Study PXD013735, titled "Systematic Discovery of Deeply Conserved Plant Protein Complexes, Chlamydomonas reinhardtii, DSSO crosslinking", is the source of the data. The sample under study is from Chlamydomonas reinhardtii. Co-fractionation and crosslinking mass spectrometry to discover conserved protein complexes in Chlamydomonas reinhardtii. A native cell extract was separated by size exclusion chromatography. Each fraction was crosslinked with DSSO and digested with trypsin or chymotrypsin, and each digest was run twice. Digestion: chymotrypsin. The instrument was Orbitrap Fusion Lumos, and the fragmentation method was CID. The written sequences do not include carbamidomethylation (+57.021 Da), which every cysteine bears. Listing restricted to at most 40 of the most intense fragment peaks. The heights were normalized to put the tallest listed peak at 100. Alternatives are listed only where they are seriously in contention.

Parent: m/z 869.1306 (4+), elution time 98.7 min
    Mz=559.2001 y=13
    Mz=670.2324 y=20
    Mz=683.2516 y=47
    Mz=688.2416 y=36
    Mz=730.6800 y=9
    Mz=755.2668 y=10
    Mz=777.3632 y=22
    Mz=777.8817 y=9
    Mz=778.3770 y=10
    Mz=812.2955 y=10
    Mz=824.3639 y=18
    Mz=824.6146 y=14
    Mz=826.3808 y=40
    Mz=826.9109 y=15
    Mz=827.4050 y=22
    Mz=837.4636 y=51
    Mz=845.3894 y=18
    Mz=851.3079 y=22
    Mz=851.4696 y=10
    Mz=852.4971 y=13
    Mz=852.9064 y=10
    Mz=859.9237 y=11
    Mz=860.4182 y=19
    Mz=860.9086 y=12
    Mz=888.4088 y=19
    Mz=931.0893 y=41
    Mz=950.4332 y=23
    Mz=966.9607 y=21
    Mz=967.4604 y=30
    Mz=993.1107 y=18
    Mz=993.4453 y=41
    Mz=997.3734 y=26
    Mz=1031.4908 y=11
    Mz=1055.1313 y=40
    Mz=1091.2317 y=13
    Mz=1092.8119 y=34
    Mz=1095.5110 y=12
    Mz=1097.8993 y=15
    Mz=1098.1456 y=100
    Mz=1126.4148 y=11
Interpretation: SEAREDLAALEKDFEEVGAESAEGAGEGEGEEY (probable)
Modifications: none; Matched intensity: 54%; Backbone bonds with an ion: 11 of 32; Neutral mass: 3472.493 Da
Fragment ions:
* 683.2516 = y6+
* 730.6800 = b20+++
* 812.2955 = y7+
* 826.3808 = b23+++
* 845.3894 = b24+++
* 851.3079 = y8-H2O+
* 852.9064 = b15++
* 931.0893 = b27+++
* 966.9607 = b17++
* 967.4604 = b17++ isotope
* 993.1107 = b29+++
* 993.4453 = b29+++ isotope
* 997.3734 = y10+
* 1055.1313 = b31+++
* 1095.5110 = b20++
* 1098.1456 = b32+++
* 1126.4148 = y11+